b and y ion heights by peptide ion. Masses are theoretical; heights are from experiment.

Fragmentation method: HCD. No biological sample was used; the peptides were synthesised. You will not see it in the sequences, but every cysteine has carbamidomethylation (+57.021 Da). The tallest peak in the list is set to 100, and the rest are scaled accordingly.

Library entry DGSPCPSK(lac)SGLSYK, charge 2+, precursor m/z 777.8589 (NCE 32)
147.113:23 y1
173.056:14 b2
260.088:18 b3
310.176:8 y2
397.208:8 y3
471.251:1 y8++
494.706:4 b9++
519.777:13 y9++
567.314:8 y5
579.758:3 b11++
654.346:13 y6
691.835:1 y12++
701.256:1 b7
704.806:2 b13++
720.345:4 y13++
854.462:10 y7
941.494:10 y8
988.404:1 b9
1038.547:100 y9

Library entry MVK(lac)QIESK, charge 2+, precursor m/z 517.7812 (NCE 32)
147.113:22 y1
231.116:24 b2
234.145:39 y2
363.187:13 y3
402.727:17 y6++
431.232:11 b3
444.728:1 b7++
452.261:19 y7++
476.271:20 y4
559.291:3 b4
604.330:17 y5
672.375:3 b5
801.417:1 b6
804.446:100 y6
903.515:21 y7

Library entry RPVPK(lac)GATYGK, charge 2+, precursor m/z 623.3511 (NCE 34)
147.113:38 y1
204.134:100 y2
254.161:9 b2
325.703:3 b5++
353.230:51 b3
354.214:9 b6++
367.198:53 y3
389.732:7 b7++
440.256:15 b8++
447.240:2 y8++
450.282:2 b4
468.245:20 y4
521.788:2 b9++
539.282:5 y5
545.301:1 y10++
550.298:2 b10++
596.304:12 y6
650.398:18 b5
707.420:21 b6
778.457:41 b7
796.420:2 y7
879.505:83 b8
893.473:38 y8
992.541:4 y9
1042.568:60 b9
1089.594:12 y10
1099.589:55 b10

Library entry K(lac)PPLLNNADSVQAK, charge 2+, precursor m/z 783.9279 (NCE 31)
147.113:11 y1
218.150:20 y2
298.176:31 b2
346.208:15 y3
395.229:20 b3
460.764:2 b8++
508.313:13 b4
518.277:5 b9++
532.309:10 y5
621.397:6 b5
635.344:24 y12++
647.336:11 y6
683.870:100 y13++
718.373:10 y7
735.440:3 b6
832.416:5 y8
849.483:3 b7
920.520:1 b8
946.459:22 y9
1035.547:6 b9
1059.543:17 y10
1172.627:7 y11
1221.647:3 b11
1269.680:61 y12
1366.733:3 y13

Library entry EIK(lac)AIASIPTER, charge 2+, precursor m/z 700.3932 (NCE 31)
175.119:100 y1
387.211:10 y7++
443.250:23 b3
502.262:40 y4
514.287:30 b4
615.346:25 y5
702.378:21 y6
773.415:85 y7
886.499:65 y8
957.536:43 y9
1157.652:22 y10

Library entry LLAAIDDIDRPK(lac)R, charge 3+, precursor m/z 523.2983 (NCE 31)
175.119:38 y1
227.175:32 b2
298.213:8 b3
314.698:9 y4++
372.212:2 y5++
375.235:2 y2
428.754:12 y6++
472.288:2 y3
486.267:15 y7++
543.781:3 y8++
600.323:16 y9++
628.389:7 y4
635.841:17 y10++
671.360:100 y11++
727.902:11 y12++
743.416:1 y5

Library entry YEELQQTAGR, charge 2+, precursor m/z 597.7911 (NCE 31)
175.119:18 y1
232.140:17 y2
266.646:1 y5++
293.113:100 b2
303.178:19 y3
330.675:3 y6++
404.225:41 y4
422.156:49 b3
451.738:1 y8++
516.259:3 y9++
532.284:53 y5
535.240:10 b4
660.342:76 y6
663.298:1 b5
773.426:52 y7
791.357:1 b6
902.469:99 y8
963.442:1 b8
1031.512:24 y9

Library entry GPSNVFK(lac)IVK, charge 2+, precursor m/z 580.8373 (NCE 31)
147.113:65 y1
155.081:90 b2
242.114:34 b3
356.156:31 b4
359.265:21 y3
401.708:7 b7++
455.225:100 b5
458.250:7 b8++
552.327:33 y9++
559.381:32 y4
602.293:6 b6
706.450:53 y5
805.518:42 y6
919.561:34 y7
1006.593:18 y8
1014.562:9 b9